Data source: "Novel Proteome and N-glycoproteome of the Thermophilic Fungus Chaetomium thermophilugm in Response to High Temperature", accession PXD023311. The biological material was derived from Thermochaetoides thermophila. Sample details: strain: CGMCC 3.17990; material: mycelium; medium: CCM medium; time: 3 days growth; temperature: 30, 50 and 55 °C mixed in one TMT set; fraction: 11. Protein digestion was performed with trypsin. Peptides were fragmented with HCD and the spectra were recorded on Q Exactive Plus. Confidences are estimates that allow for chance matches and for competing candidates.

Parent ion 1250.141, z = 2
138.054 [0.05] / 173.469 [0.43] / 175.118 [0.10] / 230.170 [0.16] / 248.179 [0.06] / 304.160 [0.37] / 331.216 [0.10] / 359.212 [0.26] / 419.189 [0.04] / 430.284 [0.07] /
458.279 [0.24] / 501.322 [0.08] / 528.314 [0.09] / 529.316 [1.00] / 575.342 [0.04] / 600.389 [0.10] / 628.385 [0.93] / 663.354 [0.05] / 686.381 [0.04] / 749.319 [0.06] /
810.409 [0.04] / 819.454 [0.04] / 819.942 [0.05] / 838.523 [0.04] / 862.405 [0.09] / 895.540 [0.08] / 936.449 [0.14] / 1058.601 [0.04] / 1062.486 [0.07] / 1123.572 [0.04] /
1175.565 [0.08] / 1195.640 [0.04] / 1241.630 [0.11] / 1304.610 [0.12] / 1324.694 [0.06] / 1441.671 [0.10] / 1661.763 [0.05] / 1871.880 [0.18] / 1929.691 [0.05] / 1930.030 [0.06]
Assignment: (tmt)-EVAVPIGYHELAELAC(cam)VDER - confident, 99%
PTMs: a TMT 6/10/11-plex tag on the N-terminus and carbamidomethylation on C16; Matched intensity: 81%; Bond coverage: 15 of 19; Protein's organism: Chaetomium thermophilum; Observed mass: 2498.267 Da; Order not shown by the fragments: P5-I6, A12-E13, A15-V17
Peak assignments:
ion	m/z
y1	175.118
y2	304.160
y3	419.189
y6	749.319
y7	862.405
y9	1062.486
y10	1175.565
y11	1304.610
y12	1441.671
y14	1661.763
y16	1871.880
y16++	936.449
b1	359.212
b2	458.279
b3	529.316
b4	628.385
b6	838.523
b7	895.540
b8	1058.601
b10	1324.694
a1	331.216
a2	430.284
a3	501.322
a4	600.389
prec-NH3++	1241.630
intact tag	230.170